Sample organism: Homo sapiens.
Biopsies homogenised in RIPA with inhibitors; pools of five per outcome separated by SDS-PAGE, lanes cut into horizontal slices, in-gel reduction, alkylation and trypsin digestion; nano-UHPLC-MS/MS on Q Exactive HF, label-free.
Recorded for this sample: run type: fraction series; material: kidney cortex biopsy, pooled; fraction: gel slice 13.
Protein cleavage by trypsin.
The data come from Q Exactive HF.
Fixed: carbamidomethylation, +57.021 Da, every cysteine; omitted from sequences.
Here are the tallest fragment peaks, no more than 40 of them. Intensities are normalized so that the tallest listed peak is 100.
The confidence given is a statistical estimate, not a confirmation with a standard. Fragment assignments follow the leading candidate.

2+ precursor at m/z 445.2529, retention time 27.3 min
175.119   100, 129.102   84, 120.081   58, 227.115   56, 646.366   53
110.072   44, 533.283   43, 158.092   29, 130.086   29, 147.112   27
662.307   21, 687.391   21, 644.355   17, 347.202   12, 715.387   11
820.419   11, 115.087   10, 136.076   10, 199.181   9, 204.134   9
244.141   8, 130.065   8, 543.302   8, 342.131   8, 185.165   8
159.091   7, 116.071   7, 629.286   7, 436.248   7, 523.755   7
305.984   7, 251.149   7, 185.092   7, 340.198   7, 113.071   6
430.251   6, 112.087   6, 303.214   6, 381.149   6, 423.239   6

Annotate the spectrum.
175.119 is y1 +R, 347.202 is y3 +TA, 533.283 is y4 +W, 646.366 is y5 +L, 244.141 is b2 +SR, 543.302 is b4 +LW, 644.355 is b5 +T, 715.387 is b6 +A, 158.092 is y1-17, 227.115 is b2-17, 340.198 is b3-17, 687.391 is a6, 436.248 is precursor-18^2, 112.087 is Imm-R-17, 159.091 is Imm-W

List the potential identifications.
SRLWTAR
Estimated confidence: confident, 99%

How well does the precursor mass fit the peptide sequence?
Since the calculated m/z is 445.2538, the error works out to -2.0 ppm.

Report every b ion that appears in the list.
b2, b4, b5 and b6.